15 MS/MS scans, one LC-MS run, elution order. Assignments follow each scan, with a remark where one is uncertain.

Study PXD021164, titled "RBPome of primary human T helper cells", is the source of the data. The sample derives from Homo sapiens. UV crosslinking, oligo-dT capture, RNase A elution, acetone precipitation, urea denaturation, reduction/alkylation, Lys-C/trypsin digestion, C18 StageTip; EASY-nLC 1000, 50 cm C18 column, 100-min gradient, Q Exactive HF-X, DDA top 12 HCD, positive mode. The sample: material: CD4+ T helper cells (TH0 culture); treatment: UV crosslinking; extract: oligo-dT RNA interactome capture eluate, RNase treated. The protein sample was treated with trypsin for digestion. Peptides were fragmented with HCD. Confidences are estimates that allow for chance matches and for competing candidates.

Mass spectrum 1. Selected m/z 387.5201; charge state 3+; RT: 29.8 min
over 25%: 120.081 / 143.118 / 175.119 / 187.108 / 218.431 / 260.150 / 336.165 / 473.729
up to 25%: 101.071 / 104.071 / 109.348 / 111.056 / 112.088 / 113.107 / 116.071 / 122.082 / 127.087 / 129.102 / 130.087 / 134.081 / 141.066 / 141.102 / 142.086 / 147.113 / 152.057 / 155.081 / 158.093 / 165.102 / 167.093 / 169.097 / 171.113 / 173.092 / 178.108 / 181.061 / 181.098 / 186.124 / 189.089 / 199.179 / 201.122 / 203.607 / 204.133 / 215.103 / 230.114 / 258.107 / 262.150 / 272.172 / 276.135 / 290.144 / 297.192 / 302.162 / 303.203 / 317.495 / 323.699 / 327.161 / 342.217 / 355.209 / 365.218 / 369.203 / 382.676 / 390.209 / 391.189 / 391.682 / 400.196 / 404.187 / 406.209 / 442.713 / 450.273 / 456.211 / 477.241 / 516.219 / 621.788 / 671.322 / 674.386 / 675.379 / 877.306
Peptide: DVFQH[+57.0215]SQSR (prob. 90%)
Matched intensity: 44%; Measured neutral mass: 1159.538 Da
Fragment annotation: immonium Q at 101.071, immonium R-17 at 112.088, immonium F at 120.081, y(1)-17 at 158.093, y(1) at 175.119, a(2) at 187.108, b(2) at 215.103, y(2) at 262.150, FQ internal at 276.135, y(5)-18^2 at 327.161, y(5)^2 at 336.165, y(3) at 390.209, y(6)-18^2 at 391.189, y(6)-17^2 at 391.682, y(6)^2 at 400.196, y(7)^2 at 473.729, y(4) at 477.241, y(5) at 671.322

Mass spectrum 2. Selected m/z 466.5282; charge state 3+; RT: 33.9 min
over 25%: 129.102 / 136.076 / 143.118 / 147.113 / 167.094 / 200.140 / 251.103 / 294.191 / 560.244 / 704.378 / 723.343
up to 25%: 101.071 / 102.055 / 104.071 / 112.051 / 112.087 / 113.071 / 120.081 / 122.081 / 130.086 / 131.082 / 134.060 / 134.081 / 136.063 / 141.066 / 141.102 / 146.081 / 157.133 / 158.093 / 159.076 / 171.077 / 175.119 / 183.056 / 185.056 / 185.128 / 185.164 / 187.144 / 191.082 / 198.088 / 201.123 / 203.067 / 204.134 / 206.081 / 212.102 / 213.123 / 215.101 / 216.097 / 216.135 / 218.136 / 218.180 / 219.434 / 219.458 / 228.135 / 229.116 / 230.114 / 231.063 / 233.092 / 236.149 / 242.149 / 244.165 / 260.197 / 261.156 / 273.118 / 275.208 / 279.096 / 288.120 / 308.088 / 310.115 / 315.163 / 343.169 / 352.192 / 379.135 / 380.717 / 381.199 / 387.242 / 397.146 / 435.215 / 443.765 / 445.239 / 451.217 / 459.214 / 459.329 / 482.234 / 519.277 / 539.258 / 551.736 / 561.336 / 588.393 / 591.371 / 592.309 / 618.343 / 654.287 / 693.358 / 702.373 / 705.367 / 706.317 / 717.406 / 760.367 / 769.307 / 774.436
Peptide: DYSDH[+57.0215]PSGGSYR (prob. 75%)
Measured neutral mass: 1396.563 Da
Fragment annotation: immonium R-17 at 112.087, immonium Y at 136.076, y(1)-17 at 158.093, y(1) at 175.119, a(2) at 251.103, b(2) at 279.096, SDH[+57.0215]-18 internal at 379.135, SDH[+57.0215] internal at 397.146, y(8)^2 at 459.214, y(4) at 482.234, y(5) at 539.258, y(10)-17^2 at 551.736, y(10)^2 at 560.244, y(7)-17 at 706.317, y(7) at 723.343

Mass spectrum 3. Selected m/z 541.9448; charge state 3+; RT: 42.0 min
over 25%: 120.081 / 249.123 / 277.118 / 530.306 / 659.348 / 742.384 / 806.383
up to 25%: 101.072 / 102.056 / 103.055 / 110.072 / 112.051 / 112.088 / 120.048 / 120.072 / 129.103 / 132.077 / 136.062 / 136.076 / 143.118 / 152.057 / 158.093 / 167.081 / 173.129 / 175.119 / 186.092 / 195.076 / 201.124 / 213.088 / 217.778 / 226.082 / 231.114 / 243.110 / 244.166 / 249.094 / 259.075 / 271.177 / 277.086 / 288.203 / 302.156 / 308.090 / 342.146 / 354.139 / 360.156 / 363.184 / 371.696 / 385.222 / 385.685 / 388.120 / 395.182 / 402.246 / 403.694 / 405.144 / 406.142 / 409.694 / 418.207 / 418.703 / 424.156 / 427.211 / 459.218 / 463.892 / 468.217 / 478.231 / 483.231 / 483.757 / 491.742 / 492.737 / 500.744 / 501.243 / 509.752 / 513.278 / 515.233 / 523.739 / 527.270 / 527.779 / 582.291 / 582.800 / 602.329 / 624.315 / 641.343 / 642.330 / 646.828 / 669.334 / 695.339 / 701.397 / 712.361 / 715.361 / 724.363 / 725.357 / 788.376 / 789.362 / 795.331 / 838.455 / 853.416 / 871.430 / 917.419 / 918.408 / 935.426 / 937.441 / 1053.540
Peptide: SINQQSGAHVE[+57.0215]LQR (prob. 35%)
Measured neutral mass: 1622.813 Da
Fragment annotation: immonium Q at 101.072, immonium H at 110.072, immonium R-17 at 112.088, y(1)-17 at 158.093, a(2) at 173.129, y(1) at 175.119, b(2) at 201.124, y(8)^2 at 483.757, y(9)^2 at 527.270, y(10)-18^2 at 582.291, y(10)-17^2 at 582.800, y(4) at 602.329, y(11)-17^2 at 646.828, y(5) at 701.397, y(12)^2 at 712.361, b(13)^2 at 725.357, y(6) at 838.455, y(9) at 1053.540

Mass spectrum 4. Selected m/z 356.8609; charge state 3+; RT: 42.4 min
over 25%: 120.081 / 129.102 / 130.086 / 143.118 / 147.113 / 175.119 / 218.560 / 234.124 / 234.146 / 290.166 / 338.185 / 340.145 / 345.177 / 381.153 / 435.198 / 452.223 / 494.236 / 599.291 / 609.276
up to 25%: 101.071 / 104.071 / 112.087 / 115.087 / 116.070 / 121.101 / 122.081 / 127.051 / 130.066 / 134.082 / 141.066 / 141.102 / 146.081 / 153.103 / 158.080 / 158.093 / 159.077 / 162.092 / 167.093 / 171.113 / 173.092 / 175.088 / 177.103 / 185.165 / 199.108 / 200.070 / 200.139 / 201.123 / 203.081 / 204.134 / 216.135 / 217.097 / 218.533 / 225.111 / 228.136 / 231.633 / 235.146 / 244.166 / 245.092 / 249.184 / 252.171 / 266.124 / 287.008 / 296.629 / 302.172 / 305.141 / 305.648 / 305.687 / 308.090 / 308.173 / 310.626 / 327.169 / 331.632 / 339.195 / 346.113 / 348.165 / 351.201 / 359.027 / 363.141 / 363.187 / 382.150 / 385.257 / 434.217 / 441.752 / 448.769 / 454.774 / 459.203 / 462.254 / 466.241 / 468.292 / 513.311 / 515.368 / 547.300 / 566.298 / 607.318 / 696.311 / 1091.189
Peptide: DAH[+57.0215]LLVESK (prob. 50%); [+57.0215]-DAHLLVESK (prob. 15%); D[+57.0215]AHLLVESK (prob. 5%)
Measured neutral mass: 1067.561 Da
Fragment annotation for the leading candidate: y(1)-18 at 129.102, y(1)-17 at 130.086, y(1) at 147.113, a(2) at 159.077, y(3)-18^2 at 173.092, y(2)-18 at 216.135, y(4)^2 at 231.633, y(2) at 234.146, y(3)-18 at 345.177, b(3)-18 at 363.141, y(3) at 363.187, b(3) at 381.153, y(7)^2 at 441.752, y(4) at 462.254, a(4) at 466.241, b(4) at 494.236, b(5) at 607.318

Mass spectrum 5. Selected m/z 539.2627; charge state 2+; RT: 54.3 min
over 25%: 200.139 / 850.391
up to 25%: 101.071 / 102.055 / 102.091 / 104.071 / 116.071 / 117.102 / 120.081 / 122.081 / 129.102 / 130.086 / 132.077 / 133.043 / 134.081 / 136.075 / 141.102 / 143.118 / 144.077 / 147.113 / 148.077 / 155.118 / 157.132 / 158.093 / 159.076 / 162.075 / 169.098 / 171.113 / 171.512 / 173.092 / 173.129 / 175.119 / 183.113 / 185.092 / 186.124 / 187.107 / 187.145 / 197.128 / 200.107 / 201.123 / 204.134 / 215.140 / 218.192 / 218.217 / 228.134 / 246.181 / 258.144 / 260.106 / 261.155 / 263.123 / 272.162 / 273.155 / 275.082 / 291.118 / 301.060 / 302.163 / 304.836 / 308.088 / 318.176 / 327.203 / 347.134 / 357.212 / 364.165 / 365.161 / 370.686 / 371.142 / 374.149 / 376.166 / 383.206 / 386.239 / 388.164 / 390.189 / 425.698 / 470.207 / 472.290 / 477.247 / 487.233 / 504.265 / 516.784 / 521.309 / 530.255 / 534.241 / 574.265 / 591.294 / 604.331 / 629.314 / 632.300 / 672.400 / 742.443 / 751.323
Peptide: [+57.0215]-GIVC[+57.0215]NLC[+57.0215]GK (prob. 70%)
Measured neutral mass: 1076.511 Da
Fragment annotation: y(1)-18 at 129.102, y(1)-17 at 130.086, immonium C(cam) at 133.043, y(1) at 147.113, y(2)-18 at 186.124, y(2)-17 at 187.107, a(2) at 200.139, y(2) at 204.134, b(2) at 228.134, VC[+57.0215] internal at 260.106, C[+57.0215]N internal at 275.082, b(3) at 327.203, y(3) at 364.165, VC[+57.0215]N internal at 374.149, y(6)^2 at 376.166, C[+57.0215]NL internal at 388.164, y(7)^2 at 425.698, y(4) at 477.247, b(4) at 487.233, p-18^2 at 530.255, y(5)-17 at 574.265, y(5) at 591.294, y(6) at 751.323, y(7) at 850.391

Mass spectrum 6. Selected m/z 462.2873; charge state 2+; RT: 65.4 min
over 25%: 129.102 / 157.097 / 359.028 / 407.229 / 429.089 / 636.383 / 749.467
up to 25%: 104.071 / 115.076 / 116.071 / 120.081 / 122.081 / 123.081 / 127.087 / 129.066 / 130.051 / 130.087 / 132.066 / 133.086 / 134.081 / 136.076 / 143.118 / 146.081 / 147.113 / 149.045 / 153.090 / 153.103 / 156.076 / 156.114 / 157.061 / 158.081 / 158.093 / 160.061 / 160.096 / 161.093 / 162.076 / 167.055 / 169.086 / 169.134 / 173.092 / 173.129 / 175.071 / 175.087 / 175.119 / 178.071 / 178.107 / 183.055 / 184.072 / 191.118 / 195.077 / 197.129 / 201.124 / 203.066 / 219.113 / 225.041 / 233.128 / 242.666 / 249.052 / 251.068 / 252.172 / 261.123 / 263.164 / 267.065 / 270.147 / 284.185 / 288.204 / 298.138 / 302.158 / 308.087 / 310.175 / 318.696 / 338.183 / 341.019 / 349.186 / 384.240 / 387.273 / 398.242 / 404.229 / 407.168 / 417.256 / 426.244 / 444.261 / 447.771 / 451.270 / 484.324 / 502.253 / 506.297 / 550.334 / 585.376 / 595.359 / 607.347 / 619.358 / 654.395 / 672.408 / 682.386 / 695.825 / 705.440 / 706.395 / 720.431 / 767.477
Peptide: GVIST[-18.0106]PVIR (prob. 55%); GVIS[-18.0106]TPVIR (prob. 30%)
Measured neutral mass: 922.560 Da
Fragment annotation for the leading candidate: a(2) at 129.102, b(2) at 157.097, y(1)-17 at 158.093, y(1) at 175.119, y(4)^2 at 242.666, b(3)-18 at 252.172, y(5)^2 at 284.185, y(2) at 288.204, y(6)-18^2 at 318.696, y(7)^2 at 384.240, y(3) at 387.273, y(4) at 484.324, y(5)-17 at 550.334, y(6) at 654.395, y(7) at 767.477

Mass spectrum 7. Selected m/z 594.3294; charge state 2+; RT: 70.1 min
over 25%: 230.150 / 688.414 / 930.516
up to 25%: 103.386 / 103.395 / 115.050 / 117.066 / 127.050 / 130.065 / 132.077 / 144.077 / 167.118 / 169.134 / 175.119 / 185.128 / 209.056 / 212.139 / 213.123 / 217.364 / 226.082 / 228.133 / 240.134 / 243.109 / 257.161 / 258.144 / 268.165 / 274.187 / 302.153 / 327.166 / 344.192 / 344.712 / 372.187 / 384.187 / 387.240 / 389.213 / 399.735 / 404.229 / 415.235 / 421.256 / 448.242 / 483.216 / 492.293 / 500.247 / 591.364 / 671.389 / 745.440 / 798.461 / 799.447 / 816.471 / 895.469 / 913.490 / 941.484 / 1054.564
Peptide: [+57.0215]-SINQPVAFVR (prob. 65%)
Measured neutral mass: 1186.644 Da
Fragment annotation: a(1) at 117.066, y(1) at 175.119, IN internal at 228.133, a(2) at 230.150, b(2)-18 at 240.134, NQ internal at 243.109, y(2)-17 at 257.161, b(2) at 258.144, PVA internal at 268.165, y(2) at 274.187, a(3) at 344.192, y(6)^2 at 344.712, b(3) at 372.187, y(3)-17 at 404.229, PVAF internal at 415.235, y(3) at 421.256, b(4)-17 at 483.216, y(4) at 492.293, b(4) at 500.247, y(5) at 591.364, y(6)-17 at 671.389, y(6) at 688.414, y(7)-17 at 799.447, y(7) at 816.471, y(8)-17 at 913.490, y(8) at 930.516

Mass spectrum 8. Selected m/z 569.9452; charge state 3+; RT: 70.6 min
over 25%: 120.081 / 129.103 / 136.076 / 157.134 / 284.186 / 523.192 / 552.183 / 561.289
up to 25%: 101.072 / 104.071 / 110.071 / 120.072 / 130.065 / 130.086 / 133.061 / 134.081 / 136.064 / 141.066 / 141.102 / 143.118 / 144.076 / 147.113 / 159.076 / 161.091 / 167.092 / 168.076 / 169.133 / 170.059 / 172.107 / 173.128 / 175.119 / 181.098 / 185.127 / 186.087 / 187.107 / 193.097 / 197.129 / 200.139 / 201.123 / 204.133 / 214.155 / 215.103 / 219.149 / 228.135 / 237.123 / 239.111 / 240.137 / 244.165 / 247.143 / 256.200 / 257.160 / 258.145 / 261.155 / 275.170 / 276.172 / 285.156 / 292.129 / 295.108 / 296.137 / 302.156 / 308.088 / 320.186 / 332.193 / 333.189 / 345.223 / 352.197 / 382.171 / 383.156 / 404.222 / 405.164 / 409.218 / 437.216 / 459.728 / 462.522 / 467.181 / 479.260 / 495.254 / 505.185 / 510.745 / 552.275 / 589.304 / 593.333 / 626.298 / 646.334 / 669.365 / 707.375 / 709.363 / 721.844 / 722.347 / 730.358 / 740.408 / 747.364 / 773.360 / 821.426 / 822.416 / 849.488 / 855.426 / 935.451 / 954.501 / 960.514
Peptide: AITH[+57.0215]LNNNFM[+15.9949]FGQK (prob. 65%); [+57.0215]-AITHLNNNFM[+15.9949]FGQK (prob. 5%)
Measured neutral mass: 1706.814 Da
Fragment annotation for the leading candidate: immonium Q at 101.072, immonium H at 110.071, immonium F at 120.081, y(1)-18 at 129.103, y(1)-17 at 130.086, y(1) at 147.113, a(2) at 157.134, b(2) at 185.127, y(4)^2 at 240.137, y(2)-18 at 257.160, y(2)-17 at 258.145, y(2) at 275.170, y(3) at 332.193, ITH[+57.0215] internal at 409.218, b(8)-17^2 at 459.728, y(4) at 479.260, NNFM[+15.9949] internal at 523.192, b(5) at 593.333, y(5) at 626.298, b(6) at 707.375, y(6)-64 at 709.363, y(6) at 773.360, b(7) at 821.426, b(8) at 935.451

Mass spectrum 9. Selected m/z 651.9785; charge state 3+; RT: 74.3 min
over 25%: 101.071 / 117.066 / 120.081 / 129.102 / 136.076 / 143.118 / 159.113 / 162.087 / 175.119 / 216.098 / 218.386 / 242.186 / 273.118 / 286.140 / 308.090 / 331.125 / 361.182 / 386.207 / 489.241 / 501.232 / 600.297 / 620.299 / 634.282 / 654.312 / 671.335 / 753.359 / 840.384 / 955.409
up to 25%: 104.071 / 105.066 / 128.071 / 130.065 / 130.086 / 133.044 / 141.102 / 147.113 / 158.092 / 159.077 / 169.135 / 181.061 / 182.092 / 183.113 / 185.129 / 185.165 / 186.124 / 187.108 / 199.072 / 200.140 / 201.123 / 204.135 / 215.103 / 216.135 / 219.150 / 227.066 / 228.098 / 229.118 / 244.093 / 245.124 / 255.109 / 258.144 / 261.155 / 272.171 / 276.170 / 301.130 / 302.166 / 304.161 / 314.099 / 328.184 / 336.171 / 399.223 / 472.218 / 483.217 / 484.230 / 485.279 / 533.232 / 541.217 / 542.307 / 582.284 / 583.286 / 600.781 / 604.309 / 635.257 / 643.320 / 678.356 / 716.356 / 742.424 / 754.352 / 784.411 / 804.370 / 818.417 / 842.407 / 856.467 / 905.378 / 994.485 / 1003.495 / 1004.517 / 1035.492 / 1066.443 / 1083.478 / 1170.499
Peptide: [+57.0215]-SQIDVALSQDSTYQGER (prob. 70%)
Measured neutral mass: 1952.914 Da
Fragment annotation: immonium Q at 101.071, a(1) at 117.066, immonium Y at 136.076, y(1)-17 at 158.092, y(1) at 175.119, LS-18 internal at 183.113, AL internal at 185.129, DV-28 internal at 187.108, LS internal at 201.123, DV internal at 215.103, SQ internal at 216.098, ID internal at 229.118, QD internal at 244.093, y(4)^2 at 245.124, b(2)-18 at 255.109, b(2) at 273.118, DVA internal at 286.140, y(2) at 304.161, IDV internal at 328.184, SQD internal at 331.125, y(3) at 361.182, b(3) at 386.207, IDVA internal at 399.223, y(4)-17 at 472.218, b(4)-18 at 483.217, y(4) at 489.241, b(4) at 501.232, y(9)-18^2 at 533.232, b(5)-18 at 582.284, b(5) at 600.297, b(6)-17 at 654.312, b(6) at 671.335, y(6) at 753.359, b(7) at 784.411, y(7) at 840.384, y(8) at 955.409, y(9)-17 at 1066.443, y(9) at 1083.478, y(10) at 1170.499

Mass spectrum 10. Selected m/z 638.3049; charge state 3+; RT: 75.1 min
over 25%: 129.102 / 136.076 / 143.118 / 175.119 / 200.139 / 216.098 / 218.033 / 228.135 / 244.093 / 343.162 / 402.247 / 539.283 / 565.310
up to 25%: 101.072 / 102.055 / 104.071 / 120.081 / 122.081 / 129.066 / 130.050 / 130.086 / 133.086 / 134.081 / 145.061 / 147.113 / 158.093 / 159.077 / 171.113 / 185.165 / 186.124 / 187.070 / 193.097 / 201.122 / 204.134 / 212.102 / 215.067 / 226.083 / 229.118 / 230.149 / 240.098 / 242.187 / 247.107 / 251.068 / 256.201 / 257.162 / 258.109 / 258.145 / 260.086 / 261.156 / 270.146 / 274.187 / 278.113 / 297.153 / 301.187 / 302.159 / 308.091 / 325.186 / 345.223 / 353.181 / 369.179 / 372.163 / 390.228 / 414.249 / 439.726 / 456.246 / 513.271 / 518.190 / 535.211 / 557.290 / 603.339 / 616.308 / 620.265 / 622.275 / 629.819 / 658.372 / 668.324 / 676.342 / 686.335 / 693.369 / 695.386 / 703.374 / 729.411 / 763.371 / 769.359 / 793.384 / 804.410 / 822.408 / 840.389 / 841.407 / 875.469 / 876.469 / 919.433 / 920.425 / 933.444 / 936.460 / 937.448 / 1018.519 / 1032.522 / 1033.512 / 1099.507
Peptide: [+57.0215]-VADLTEQYNEQYGAVR (prob. 70%)
Measured neutral mass: 1911.893 Da
Fragment annotation: immonium Q at 101.072, immonium E at 102.055, GA internal at 129.066, a(1) at 129.102, immonium Y at 136.076, AV-28 internal at 143.118, y(1)-17 at 158.093, AD-28 internal at 159.077, AV internal at 171.113, y(1) at 175.119, AD internal at 187.070, a(2) at 200.139, DL-28 internal at 201.122, NE-28 internal at 216.098, NE-18 internal at 226.083, b(2) at 228.135, DL internal at 229.118, EQ-18 internal at 240.098, NE internal at 244.093, y(2)-17 at 257.162, EQ internal at 258.109, y(2) at 274.187, YN internal at 278.113, b(3) at 343.162, y(3) at 345.223, y(4) at 402.247, b(4) at 456.246, b(5)-18 at 539.283, b(5) at 557.290, y(5) at 565.310, b(6)-18 at 668.324, y(6)-17 at 676.342, b(6) at 686.335, y(6) at 693.369, y(7) at 822.408, y(8)-17 at 919.433, y(8) at 936.460, y(9) at 1099.507

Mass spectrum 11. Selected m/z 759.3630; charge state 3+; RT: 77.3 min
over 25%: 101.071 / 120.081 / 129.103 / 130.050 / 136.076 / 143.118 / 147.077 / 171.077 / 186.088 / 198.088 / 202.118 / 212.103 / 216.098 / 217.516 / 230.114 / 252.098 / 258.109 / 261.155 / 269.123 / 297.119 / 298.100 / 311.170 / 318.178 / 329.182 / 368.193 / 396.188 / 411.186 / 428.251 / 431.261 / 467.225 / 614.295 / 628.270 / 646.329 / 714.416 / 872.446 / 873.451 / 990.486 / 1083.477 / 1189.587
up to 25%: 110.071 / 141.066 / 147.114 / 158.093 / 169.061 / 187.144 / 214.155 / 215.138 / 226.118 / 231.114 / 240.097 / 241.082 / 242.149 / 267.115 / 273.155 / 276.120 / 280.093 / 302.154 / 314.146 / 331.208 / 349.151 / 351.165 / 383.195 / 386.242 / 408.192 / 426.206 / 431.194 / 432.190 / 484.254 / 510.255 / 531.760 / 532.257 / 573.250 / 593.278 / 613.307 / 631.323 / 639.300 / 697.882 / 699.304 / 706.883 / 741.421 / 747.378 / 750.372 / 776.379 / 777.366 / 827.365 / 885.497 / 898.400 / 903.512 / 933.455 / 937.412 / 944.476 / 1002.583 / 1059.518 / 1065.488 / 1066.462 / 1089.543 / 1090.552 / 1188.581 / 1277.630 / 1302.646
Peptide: [+57.0215]-QQVAFYGQTLGQAQAHSQEQ (prob. 60%)
Measured neutral mass: 2275.067 Da
Fragment annotation: immonium Q at 101.071, immonium H at 110.071, immonium F at 120.081, y(1)-17 at 130.050, immonium Y at 136.076, y(1) at 147.077, a(1) at 158.093, b(1) at 186.088, y(2)-18 at 258.109, y(2) at 276.120, b(2)-17 at 297.119, b(2) at 314.146, YGQ internal at 349.151, b(3)-17 at 396.188, b(4)-17 at 467.225, b(4) at 484.254, b(5)-18 at 613.307, b(5)-17 at 614.295, y(5) at 628.270, b(5) at 631.323, y(6) at 699.304, b(6)-18 at 776.379, b(6)-17 at 777.366, y(7) at 827.365, y(8) at 898.400, b(19)^2 at 1065.488, y(10)-17 at 1066.462, y(10) at 1083.477

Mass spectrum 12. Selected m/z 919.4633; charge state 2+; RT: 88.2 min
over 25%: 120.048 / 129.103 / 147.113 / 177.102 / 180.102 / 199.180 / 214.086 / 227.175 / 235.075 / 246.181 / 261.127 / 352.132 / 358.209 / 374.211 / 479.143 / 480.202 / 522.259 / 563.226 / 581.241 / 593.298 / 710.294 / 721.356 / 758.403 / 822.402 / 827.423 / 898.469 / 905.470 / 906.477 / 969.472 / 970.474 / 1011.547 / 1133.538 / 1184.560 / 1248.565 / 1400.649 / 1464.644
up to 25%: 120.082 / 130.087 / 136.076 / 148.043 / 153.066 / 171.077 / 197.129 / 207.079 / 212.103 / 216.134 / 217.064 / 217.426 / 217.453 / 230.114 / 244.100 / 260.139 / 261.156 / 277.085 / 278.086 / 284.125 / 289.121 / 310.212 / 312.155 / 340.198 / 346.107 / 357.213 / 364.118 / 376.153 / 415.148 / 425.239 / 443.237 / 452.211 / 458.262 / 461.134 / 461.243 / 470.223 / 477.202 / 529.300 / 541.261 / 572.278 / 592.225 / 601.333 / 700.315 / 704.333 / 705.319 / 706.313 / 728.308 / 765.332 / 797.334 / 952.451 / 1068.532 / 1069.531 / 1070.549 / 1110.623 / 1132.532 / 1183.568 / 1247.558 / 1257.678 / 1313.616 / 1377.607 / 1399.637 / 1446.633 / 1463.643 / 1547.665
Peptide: [+57.0215]-FM[+15.9949]QTFVLAPEGSVPNK (prob. 90%)
Matched intensity: 26%; Measured neutral mass: 1836.912 Da
Fragment annotation: immonium F at 120.082, y(1)-18 at 129.103, y(1)-17 at 130.087, y(1) at 147.113, a(1) at 177.102, y(2) at 261.156, PEG internal at 284.125, y(3)-18 at 340.198, b(2) at 352.132, y(3) at 358.209, PEGSV internal at 470.223, b(4)-18 at 563.226, b(4) at 581.241, y(6) at 601.333, a(5) at 700.315, b(5)-18 at 710.294, b(5) at 728.308, y(8) at 827.423, y(9) at 898.469, y(10) at 1011.547, y(11) at 1110.623, y(12) at 1257.678

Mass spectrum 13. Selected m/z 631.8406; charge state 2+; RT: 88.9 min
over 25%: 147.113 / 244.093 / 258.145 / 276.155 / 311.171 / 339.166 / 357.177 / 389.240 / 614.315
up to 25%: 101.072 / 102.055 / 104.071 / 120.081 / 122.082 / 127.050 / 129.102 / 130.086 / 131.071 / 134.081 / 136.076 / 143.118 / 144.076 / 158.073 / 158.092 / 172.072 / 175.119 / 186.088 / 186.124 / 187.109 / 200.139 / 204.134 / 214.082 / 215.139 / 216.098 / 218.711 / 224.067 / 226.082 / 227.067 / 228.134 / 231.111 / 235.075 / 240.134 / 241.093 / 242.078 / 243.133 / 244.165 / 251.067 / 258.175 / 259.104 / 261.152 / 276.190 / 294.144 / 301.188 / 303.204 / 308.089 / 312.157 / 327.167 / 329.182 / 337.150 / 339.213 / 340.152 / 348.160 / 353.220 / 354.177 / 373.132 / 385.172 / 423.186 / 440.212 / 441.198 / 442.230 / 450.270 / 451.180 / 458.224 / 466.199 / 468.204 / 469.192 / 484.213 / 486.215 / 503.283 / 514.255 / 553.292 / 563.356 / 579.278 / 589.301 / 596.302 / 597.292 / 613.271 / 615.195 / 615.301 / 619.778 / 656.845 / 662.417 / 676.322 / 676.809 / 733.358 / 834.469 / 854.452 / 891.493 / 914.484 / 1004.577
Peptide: [+57.0215]-NSLGGDVLFVGK (prob. 40%)
Measured neutral mass: 1261.667 Da
Fragment annotation: immonium F at 120.081, y(1)-18 at 129.102, y(1)-17 at 130.086, a(1) at 144.076, y(1) at 147.113, b(1) at 172.072, y(2)-18 at 186.124, y(2)-17 at 187.109, y(2) at 204.134, a(2) at 231.111, b(2)-18 at 241.093, b(2)-17 at 242.078, b(2) at 259.104, y(3) at 303.204, b(3)-18 at 354.177, y(4) at 450.270, y(5) at 563.356, y(6) at 662.417, y(8) at 834.469, y(9) at 891.493, y(10) at 1004.577

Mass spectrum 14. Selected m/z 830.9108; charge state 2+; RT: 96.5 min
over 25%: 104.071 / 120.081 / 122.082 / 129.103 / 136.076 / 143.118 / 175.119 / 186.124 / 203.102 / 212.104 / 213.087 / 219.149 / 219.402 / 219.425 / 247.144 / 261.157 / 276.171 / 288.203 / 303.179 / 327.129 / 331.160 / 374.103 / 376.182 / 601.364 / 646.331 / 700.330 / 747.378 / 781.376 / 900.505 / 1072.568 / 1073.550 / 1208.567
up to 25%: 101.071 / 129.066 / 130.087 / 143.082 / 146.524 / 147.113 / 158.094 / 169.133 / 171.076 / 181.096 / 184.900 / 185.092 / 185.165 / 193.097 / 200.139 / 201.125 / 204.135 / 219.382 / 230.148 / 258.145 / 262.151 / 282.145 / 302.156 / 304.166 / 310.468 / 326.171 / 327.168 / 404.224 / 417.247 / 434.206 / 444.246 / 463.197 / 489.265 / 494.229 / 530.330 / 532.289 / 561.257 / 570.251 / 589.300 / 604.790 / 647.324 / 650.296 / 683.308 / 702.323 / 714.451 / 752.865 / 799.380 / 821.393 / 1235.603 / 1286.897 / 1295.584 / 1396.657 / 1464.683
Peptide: VPDNYGDE[+57.0215]IAIELR (prob. 70%)
Measured neutral mass: 1659.807 Da
Fragment annotation: immonium Y at 136.076, y(1)-17 at 158.094, a(2) at 169.133, y(1) at 175.119, y(2) at 288.203, y(3) at 417.247, y(4) at 530.330, y(5) at 601.364, y(6) at 714.451, y(13)^2 at 781.376, y(7) at 900.505, y(9) at 1072.568, y(10) at 1235.603, y(12) at 1464.683

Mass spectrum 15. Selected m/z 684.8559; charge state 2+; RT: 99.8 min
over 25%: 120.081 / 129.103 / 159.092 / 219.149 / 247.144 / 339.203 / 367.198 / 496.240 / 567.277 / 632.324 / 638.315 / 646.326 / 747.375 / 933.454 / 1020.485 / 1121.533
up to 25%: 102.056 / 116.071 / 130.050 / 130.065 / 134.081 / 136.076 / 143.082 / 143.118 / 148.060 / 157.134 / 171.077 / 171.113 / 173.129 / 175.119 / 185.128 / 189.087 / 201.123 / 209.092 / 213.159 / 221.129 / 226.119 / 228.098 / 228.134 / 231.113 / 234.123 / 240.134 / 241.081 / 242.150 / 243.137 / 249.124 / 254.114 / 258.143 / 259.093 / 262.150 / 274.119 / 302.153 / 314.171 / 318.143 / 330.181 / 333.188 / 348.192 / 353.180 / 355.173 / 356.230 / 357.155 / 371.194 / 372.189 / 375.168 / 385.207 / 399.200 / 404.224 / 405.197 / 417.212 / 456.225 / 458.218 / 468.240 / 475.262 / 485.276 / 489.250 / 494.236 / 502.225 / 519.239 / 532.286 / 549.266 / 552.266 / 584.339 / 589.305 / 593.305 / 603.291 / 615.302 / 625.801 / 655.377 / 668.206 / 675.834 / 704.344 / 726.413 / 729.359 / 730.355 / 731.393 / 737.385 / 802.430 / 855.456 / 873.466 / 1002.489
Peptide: EAALE[-18.0106]AAVLNKEE (prob. 85%); E[-18.0106]AALEAAVLNKEE (prob. 5%)
Matched intensity: 27%; Measured neutral mass: 1367.697 Da
Fragment annotation for the leading candidate: a(1) at 102.056, y(1)-18 at 130.050, y(1) at 148.060, AAV internal at 242.150, b(3)-18 at 254.114, y(2)-18 at 259.093, E[-18.0106]AAV internal at 353.180, LNK internal at 356.230, b(4)-18 at 367.198, NKE internal at 372.189, b(4) at 385.207, y(3) at 405.197, b(5) at 496.240, y(4) at 519.239, b(6)-18 at 549.266, b(6) at 567.277, y(5)-17 at 615.302, y(5) at 632.324, b(7) at 638.315, y(6) at 731.393, b(8) at 737.385, y(7) at 802.430, y(8)-18 at 855.456, y(8) at 873.466